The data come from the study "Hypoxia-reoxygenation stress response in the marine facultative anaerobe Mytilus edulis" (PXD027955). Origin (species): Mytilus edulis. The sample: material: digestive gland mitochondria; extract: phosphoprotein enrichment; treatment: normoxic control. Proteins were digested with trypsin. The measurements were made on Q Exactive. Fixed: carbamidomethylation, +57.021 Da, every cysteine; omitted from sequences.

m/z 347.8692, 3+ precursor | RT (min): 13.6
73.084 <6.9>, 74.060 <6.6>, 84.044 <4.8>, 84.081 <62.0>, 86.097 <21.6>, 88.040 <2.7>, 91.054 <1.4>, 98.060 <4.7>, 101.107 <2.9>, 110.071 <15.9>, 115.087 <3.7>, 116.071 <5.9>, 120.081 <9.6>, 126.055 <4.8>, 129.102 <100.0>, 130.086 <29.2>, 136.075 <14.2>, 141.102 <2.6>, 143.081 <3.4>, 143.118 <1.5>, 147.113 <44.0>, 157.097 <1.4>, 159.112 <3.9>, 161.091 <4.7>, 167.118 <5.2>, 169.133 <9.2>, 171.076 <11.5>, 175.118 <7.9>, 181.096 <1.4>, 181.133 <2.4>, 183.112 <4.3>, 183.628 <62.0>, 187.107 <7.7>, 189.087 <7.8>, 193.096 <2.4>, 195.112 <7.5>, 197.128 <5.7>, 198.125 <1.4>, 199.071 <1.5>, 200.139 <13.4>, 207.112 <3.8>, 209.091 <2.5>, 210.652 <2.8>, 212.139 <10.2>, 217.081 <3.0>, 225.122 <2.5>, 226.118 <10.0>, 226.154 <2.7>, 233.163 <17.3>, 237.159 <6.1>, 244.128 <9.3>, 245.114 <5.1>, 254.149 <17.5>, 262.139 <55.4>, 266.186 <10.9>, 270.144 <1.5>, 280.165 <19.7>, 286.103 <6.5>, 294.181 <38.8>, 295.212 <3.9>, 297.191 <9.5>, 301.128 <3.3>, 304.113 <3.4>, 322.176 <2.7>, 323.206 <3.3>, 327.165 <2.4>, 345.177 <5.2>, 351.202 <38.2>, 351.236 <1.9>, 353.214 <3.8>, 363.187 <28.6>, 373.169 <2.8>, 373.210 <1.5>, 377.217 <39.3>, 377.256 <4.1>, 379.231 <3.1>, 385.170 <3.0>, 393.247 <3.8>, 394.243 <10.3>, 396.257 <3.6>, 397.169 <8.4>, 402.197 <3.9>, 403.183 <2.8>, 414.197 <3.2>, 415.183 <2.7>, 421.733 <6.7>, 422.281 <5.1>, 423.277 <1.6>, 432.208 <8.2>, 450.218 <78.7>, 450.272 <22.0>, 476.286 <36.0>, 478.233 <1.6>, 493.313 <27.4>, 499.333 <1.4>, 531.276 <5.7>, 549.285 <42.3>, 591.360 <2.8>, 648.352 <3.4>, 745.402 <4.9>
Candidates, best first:
* AKPPVVSTDK 99%
Modifications: none
Monoisotopic mass: 1040.5866 Da
Precursor error: -0.8 ppm
Intensity explained: 67%
Cleavages seen: 8 of 9
Protein match: Uncharacterized protein (MEDL_51380, A0A8S3UDI1)
Location: 496-505
Neutral mass: 1040.586 Da
Specificity: one end was not made by the enzyme
Fragment annotation: 147.113 [y1]; 74.060 [y1++]; 262.139 [y2]; 363.187 [y3]; 450.218 [y4]; 549.285 [y5]; 648.352 [y6]; 745.402 [y7]; 373.210 [y7++]; 421.733 [y8++]; 200.139 [b2]; 297.191 [b3]; 394.243 [b4]; 493.313 [b5]; 129.102 [y1-H2O]; 130.086 [y1-NH3]; 244.128 [y2-H2O]; 245.114 [y2-NH3]; 345.177 [y3-H2O]; 432.208 [y4-H2O]; 531.276 [y5-H2O]; 183.112 [b2-NH3]; 280.165 [b3-NH3]; 377.217 [b4-NH3]; 476.286 [b5-NH3]; 159.112 [internal VS-CO]; 161.091 [internal ST-CO]; 167.118 [internal PP-CO]; 169.133 [internal PV-CO]; 171.076 [internal ST-H2O]; 187.107 [internal VS]; 189.087 [internal ST]; 195.112 [internal PP]; 197.128 [internal PV]; 199.071 [internal TD-H2O]; 217.081 [internal TD]; 226.154 [internal KP]; 286.103 [internal STD-H2O]; 294.181 [internal PPV]; 304.113 [internal STD]; 323.206 [internal KPP]; 393.247 [internal PPVV]; 403.183 [internal VSTD]; 84.081 [imm K-NH3]; 88.040 [imm D]; 101.107 [imm K]